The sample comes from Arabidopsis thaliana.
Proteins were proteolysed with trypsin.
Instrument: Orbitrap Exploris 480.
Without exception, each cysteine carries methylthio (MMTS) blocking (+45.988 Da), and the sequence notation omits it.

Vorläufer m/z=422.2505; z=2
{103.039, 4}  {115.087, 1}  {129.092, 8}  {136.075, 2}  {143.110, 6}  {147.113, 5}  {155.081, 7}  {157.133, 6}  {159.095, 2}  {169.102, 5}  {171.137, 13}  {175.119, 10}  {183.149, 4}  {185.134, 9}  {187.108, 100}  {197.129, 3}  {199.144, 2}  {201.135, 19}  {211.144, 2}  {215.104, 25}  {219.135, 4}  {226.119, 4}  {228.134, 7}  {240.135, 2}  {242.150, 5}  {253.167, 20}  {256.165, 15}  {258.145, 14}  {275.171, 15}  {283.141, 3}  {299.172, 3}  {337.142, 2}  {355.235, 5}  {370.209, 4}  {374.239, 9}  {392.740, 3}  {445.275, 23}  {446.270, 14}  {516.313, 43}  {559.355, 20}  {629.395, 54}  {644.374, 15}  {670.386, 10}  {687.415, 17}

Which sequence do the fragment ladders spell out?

The precursor has m/z 422.2505 and charge 2+, which gives a neutral mass of 842.486 Da.

Take water plus a proton (19.018) as the start and read the y series from the C-terminus:
y1 147.113: +128.095 = K
y2 275.171: +128.058 = Q
y3 374.239: +99.068 = V
y4 445.275: +71.036 = A
y5 516.313: +71.038 = A
y6 629.395: +113.082 = L/I
Going from the last y ion to the whole peptide (MH+): 214.10 = possibly D + V (order not shown)

Result: (214.10 Da)LAAVQK, incomplete where a mass is shown. Read L as L or I.

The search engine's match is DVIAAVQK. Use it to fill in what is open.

- DV: calculated 214.095, observed 214.10
Calculated mass 842.486 Da; observed 842.486 Da.

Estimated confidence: 0.99
Labelled peaks:
y1 147.113
a2 187.108
b2 215.104
internal VQ 228.134
internal AAV 242.150
internal IAA 256.165
y2-NH3 258.145
y2 275.171
internal AVQ 299.172
internal VIAA 355.235
internal AAVQ 370.209
y3 374.239
y4 445.275
y5 516.313
y6 629.395